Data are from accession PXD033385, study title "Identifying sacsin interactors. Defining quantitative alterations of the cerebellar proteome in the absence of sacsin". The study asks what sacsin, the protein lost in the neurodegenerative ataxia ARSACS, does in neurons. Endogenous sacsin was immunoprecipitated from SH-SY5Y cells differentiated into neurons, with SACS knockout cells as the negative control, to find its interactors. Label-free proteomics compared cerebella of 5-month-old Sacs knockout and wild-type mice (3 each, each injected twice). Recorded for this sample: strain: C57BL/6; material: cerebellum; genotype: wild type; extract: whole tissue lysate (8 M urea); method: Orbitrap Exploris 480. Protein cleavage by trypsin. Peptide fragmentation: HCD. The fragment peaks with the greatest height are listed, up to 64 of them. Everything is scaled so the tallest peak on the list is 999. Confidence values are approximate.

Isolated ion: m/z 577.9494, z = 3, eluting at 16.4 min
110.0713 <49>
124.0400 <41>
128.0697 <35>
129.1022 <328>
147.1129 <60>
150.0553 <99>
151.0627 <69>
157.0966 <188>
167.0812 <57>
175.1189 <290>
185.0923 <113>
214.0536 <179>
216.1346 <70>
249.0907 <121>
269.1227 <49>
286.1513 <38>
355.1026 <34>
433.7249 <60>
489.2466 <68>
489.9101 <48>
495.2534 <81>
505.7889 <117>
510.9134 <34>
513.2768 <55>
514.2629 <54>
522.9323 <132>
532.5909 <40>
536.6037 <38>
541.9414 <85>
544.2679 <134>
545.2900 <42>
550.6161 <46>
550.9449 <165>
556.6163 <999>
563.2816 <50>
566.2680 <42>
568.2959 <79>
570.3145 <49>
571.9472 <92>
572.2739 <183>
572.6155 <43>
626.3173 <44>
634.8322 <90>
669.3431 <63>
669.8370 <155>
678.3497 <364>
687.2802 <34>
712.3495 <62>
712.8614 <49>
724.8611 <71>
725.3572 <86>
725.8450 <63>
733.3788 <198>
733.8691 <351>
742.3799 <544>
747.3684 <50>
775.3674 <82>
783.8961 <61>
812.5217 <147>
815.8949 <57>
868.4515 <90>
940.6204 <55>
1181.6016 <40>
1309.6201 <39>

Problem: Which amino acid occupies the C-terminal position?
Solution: Arginine, R.

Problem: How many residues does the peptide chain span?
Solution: 13 amino acid residues.

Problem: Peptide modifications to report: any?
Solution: Yes. Modification list: oxidation on M2.

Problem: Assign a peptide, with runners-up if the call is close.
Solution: TM(+15.99)QSEETRVWHRR
Probability: 0.99

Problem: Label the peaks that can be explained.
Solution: 175.12 y1; 505.79 y7++; 570.31 y8++; 634.83 y9++; 678.35 y10++; 742.38 y11++; 495.25 y11+++; 815.89 y12++; 544.27 y12+++; 249.09 b2; 626.32 y9-NH3++; 669.34 y10-H2O++; 669.84 y10-NH3++; 733.38 y11-H2O++; 733.87 y11-NH3++; 783.90 y12-CH4SO++; 185.09 b2-CH4SO; 556.62 precursor-CH4SO+++; 571.95 precursor-H2O+++; 572.27 precursor-NH3+++; 110.07 immonium H